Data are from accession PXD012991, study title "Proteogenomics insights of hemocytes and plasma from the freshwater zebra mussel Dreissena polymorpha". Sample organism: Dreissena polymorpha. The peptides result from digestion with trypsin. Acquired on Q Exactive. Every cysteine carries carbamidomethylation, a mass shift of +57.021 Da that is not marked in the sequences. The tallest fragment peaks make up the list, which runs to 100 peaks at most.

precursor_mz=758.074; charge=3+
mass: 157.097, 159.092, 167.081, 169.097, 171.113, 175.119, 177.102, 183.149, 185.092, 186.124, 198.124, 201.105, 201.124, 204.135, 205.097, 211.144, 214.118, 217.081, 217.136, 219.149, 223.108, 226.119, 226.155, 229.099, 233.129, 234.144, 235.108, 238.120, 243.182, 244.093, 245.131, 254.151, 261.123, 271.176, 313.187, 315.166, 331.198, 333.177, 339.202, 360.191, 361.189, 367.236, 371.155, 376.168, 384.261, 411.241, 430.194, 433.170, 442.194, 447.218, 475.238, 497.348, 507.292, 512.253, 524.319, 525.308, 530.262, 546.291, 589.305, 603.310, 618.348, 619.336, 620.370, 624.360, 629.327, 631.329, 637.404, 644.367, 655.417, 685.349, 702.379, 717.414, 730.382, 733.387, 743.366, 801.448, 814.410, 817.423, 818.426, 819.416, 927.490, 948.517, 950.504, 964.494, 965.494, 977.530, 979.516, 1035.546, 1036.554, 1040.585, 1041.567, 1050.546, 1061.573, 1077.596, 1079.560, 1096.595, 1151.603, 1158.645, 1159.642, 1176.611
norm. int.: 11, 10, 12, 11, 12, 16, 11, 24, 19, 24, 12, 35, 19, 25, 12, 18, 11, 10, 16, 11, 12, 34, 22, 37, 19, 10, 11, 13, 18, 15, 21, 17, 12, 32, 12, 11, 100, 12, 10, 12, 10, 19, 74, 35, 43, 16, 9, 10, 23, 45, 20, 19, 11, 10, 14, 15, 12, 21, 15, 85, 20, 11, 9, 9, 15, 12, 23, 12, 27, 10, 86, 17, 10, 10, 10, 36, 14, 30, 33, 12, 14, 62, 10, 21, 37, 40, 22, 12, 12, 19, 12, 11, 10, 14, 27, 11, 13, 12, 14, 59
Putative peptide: K[+43.0058]VIISAPSADAPMFVVGVNEGK - 0.85; or another sequence or form - 0.15
Elemental formula: C101H166N26O31S
Explained intensity: 42%
Precursor neutral mass: 2271.200 Da
Peak annotations:
m/z 186.124: y2-H2O+
m/z 204.135: y2+
m/z 243.182: a2+
m/z 254.151: b2-NH3+
m/z 271.176: b2+
m/z 315.166: y3-H2O+
m/z 333.177: y3+
m/z 367.236: b3-NH3+
m/z 371.155: int. PSAD
m/z 376.168: int. PMF
m/z 384.261: b3+
m/z 430.194: y4-NH3+
m/z 442.194: int. PSADA
m/z 447.218: y4+
m/z 475.238: int. PMFV
m/z 497.348: b4+
m/z 546.291: y5+
m/z 603.310: y6+
m/z 631.329: int. PMFVVG
m/z 637.404: b6-H2O+
m/z 655.417: b6+
m/z 685.349: y7-NH3+
m/z 702.379: y7+
m/z 801.448: y8+
m/z 948.517: y9+
m/z 1079.560: y10+
m/z 1096.595: b11+
m/z 1176.611: y11+